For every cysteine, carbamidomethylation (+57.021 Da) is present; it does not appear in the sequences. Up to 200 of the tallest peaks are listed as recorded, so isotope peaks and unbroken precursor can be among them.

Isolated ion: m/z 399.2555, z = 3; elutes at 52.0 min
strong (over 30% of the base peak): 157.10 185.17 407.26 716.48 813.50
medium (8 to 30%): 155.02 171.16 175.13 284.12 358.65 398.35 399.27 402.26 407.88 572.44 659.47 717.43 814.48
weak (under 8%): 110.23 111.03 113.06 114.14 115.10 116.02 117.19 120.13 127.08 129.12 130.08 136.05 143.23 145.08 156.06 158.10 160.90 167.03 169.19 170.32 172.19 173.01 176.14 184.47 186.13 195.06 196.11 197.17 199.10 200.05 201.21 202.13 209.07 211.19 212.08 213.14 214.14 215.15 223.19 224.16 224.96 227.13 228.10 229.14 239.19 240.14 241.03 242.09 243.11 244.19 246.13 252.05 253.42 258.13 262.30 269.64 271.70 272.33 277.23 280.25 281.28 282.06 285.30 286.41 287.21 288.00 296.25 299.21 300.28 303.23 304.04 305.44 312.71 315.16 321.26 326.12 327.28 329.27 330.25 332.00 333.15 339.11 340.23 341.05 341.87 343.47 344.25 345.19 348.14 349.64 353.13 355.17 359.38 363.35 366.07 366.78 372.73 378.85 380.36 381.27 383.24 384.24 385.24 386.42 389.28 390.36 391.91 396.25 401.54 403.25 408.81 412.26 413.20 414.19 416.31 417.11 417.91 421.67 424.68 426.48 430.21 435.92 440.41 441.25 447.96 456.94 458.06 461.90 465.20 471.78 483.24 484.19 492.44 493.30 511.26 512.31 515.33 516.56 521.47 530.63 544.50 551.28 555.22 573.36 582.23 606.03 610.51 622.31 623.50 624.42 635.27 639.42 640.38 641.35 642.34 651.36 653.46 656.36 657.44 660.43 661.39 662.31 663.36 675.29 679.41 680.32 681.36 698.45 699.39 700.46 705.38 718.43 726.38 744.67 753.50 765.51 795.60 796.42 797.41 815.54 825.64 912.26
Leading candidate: ALVVPGSGLVKR - secure, 99%
Calculated monoisotopic mass: 1194.7448 Da
Precursor error: -0.1 ppm
Bonds covered: 10 of 11
Source protein: 3-isopropylmalate dehydratase large subunit (leuC, A0A7Y7QTC1)
Residues: 382-393
Measured neutral mass: 1194.745 Da
Order not shown by the fragments: A1-L2
Peak labels:
* 407.26 = y8^2+
* 157.10 = y1-H2O or a2
* 716.48 = y7
* 185.17 = b2
* 813.50 = y8
* 659.47 = y6
* 175.13 = y1
* 717.43 = y7 isotope
* 814.48 = y8 isotope
* 572.44 = y5
* 284.12 = b3
* 358.65 = y7^2+
* 402.26 = y3
* 321.26 = y6-H2O^2+
* 456.94 = y9^2+
* 330.25 = y6^2+
* 660.43 = y6 isotope
* 384.24 = y3-H2O
* 303.23 = y2
* 515.33 = y4
* 698.45 = y7-H2O
* 511.26 = b11^2+
* 573.36 = y5 isotope
* 385.24 = y3-H2O isotope
* 403.25 = y3 isotope

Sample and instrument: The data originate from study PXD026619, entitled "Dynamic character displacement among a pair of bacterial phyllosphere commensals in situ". The study covers Rhizobium sp. Leaf68 and Sphingomonas sp. Leaf257. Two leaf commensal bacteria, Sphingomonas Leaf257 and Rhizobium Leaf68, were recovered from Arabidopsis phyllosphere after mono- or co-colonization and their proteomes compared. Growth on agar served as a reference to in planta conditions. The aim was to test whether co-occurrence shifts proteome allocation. Enzyme used for proteolysis: trypsin. Acquisition: HCD on Orbitrap Fusion. The fragment scans are low resolution (about ±0.5 m/z).